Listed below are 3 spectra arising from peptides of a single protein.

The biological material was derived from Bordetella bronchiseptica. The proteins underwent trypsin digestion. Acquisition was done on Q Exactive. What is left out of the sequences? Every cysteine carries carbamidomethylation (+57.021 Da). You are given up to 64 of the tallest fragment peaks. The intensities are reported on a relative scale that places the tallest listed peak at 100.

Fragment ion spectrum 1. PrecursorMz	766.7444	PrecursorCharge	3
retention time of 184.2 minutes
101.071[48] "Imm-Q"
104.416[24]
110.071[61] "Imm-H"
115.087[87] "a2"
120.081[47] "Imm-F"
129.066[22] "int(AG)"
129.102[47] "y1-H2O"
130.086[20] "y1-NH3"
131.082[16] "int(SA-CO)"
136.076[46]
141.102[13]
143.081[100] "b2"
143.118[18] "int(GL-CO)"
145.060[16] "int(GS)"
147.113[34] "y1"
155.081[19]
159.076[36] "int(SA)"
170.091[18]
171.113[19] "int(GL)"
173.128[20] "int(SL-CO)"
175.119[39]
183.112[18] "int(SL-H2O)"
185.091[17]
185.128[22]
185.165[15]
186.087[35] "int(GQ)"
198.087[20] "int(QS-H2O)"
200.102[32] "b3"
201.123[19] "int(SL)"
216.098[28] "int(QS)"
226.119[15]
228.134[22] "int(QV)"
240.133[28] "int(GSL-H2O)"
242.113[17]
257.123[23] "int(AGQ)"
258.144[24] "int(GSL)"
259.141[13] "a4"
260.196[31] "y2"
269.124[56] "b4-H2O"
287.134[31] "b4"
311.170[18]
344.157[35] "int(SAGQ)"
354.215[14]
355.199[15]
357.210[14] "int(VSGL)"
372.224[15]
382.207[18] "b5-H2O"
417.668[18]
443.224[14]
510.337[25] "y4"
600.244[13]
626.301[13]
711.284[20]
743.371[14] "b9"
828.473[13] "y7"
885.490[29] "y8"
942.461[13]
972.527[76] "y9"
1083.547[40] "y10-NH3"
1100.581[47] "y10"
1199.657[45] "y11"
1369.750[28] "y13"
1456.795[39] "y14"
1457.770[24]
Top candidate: AAGSLSAGQVSGLVQSGNGFHILK, 99%

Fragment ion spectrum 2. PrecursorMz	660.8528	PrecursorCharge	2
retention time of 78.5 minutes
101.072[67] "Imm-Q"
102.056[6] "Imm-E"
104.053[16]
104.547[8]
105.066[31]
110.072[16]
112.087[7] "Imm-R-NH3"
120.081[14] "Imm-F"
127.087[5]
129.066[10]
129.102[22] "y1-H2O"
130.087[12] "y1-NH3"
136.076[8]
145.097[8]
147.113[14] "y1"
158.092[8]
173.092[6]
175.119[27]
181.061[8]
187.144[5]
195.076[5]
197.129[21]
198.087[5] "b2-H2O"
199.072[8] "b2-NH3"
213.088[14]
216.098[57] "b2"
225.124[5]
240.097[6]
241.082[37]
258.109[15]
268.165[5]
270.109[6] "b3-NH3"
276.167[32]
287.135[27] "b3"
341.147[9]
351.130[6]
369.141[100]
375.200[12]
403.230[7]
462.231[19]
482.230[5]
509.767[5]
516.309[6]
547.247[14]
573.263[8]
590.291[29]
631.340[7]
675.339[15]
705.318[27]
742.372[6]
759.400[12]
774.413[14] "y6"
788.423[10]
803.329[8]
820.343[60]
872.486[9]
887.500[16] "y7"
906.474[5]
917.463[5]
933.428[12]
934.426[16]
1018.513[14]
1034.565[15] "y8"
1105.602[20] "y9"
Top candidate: SQAFIDNRLEK, 90%
Likely interfering peptide: QEQIDDQGETR (2+), giving y1 175.12, b2 258.11, y2 276.17, y4 462.23, y5 590.29, y6 705.32, y7 820.34, y8 933.43

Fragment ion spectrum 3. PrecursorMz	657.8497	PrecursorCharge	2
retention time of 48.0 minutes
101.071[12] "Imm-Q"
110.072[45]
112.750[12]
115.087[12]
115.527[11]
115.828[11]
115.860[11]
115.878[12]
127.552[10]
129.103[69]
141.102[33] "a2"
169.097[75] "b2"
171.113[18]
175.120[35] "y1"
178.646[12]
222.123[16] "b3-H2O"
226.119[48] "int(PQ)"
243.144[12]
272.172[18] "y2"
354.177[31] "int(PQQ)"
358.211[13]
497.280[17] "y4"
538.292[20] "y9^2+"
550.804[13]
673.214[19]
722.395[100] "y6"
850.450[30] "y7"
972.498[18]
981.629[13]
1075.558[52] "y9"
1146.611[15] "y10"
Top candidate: APAPQQPQPQPR, 99%

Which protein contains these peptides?
Chaperone SurA (surA, Q7WG19).

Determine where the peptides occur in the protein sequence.
APAPQQPQPQPR (205-216), AAGSLSAGQVSGLVQSGNGFHILK (298-321), SQAFIDNRLEK (500-510).

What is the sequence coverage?
Residue count: 47 covered of 519 total (9%).